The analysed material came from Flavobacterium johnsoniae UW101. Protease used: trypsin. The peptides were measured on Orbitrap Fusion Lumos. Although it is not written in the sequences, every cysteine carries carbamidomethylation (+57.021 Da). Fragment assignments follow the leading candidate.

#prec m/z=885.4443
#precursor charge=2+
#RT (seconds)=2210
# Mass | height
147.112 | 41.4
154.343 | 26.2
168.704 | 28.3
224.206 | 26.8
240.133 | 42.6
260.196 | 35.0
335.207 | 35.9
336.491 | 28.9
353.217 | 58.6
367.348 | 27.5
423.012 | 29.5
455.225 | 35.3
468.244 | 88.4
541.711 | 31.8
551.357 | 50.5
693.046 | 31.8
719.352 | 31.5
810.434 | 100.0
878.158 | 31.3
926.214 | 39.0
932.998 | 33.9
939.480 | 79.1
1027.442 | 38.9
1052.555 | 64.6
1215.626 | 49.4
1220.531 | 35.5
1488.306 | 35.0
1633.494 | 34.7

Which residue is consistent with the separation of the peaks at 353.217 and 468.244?
The distance between the peaks is 115.027, which fits the residue mass of aspartate (D), 115.027.

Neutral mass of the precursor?
With 1.00728 as the proton mass, (m/z − 1.00728) × 2 = 1768.874 Da.

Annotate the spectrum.
147.112 -> y1, 240.133 -> b2, 260.196 -> y2, 335.207 -> b3-H2O, 353.217 -> b3, 468.244 -> b4, 551.357 -> y4, 810.434 -> y7, 939.480 -> y8, 1052.555 -> y9, 1215.626 -> y10

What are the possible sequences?
1. (-17.03)-QKLDSYLEGSDKYIK (90%)

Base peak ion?
Identity of m/z 810.434: y7 - the last 7 residues (GSDKYIK), charge 1+.

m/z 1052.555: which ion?
At m/z 1052.555 the ion is y9, which denotes the last 9 residues (LEGSDKYIK), charge 1+.

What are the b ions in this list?
b2, b3 and b4.